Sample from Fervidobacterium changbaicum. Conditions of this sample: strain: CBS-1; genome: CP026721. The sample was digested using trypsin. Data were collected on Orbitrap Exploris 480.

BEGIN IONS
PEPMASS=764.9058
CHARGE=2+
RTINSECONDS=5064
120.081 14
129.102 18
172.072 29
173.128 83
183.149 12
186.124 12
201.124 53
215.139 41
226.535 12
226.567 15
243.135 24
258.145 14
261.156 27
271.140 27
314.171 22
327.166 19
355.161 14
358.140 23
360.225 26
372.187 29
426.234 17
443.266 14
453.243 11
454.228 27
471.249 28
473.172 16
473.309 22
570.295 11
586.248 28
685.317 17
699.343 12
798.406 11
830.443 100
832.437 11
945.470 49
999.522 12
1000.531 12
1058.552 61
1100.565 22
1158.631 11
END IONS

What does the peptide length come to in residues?
Number of residues: 14.

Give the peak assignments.
| m/z | ion |
|---|---|
| 261.156 | y2 |
| 360.225 | y3 |
| 473.309 | y4 |
| 830.443 | y7 |
| 945.470 | y8 |
| 1058.552 | y9 |
| 201.124 | b2 |
| 258.145 | b3 |
| 372.187 | b4 |
| 129.102 | y1-H2O |
| 355.161 | b4-NH3 |
| 453.243 | b5-H2O |
| 454.228 | b5-NH3 |
| 173.128 | a2 |
| 172.072 | internal GN |
| 215.139 | internal EI-CO |
| 243.135 | internal EI |
| 271.140 | internal GNV |
| 358.140 | internal PME |
| 473.172 | internal DPME |
| 570.295 | internal PMEIV |

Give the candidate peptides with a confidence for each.
SLGNVIDPMEIVNK
Estimated probability: 0.99

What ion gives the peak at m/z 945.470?
You are looking at y8 at m/z 945.470, which corresponds to the last 8 residues (DPMEIVNK), charge 1+.

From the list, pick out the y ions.
y2, y3, y4, y7, y8 and y9.